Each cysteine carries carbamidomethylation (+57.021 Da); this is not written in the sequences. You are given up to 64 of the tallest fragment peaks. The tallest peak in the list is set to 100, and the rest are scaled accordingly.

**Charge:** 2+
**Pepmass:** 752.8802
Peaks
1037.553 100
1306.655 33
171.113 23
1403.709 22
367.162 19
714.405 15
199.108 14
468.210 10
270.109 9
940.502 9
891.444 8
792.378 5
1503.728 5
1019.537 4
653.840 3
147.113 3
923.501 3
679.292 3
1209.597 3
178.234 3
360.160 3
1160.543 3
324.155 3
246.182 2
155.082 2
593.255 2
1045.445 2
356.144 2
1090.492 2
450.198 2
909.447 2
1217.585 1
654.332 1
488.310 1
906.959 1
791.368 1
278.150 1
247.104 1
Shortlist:
1) TPPGDPPEPEELVK (high)
Mods: none | Formula: C67H105N15O24 | Backbone bonds with an ion: 9 of 13 | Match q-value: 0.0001 | Observed mass: 1503.746 Da
Peak labels: 147.113 -> y1; 155.082 -> PG internal; 171.113 -> a2; 199.108 -> b2; 246.182 -> y2; 270.109 -> PGD internal; 278.150 -> b3-H2O; 324.155 -> PPE internal; 356.144 -> EPE internal; 367.162 -> PPGD internal; 450.198 -> b5-H2O; 468.210 -> b5; 488.310 -> y4; 593.255 -> PGDPPE internal; 679.292 -> PPEPEE internal; 714.405 -> y6; 940.502 -> y8; 1019.537 -> y9-H2O; 1037.553 -> y9; 1209.597 -> y11; 1306.655 -> y12; 1403.709 -> y13

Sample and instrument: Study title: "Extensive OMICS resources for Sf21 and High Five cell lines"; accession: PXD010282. The study covers Spodoptera frugiperda and Trichoplusia ni. Conditions of this sample: strain: High Five; material: cells; extract: tryptic peptides, high pH reversed-phase prefractionated; method: MaxQuant Andromeda peak list, HCD FTMS. Protein cleavage by trypsin. Fragment m/z values are singly charged equivalents where a charge could be assigned, and as recorded otherwise.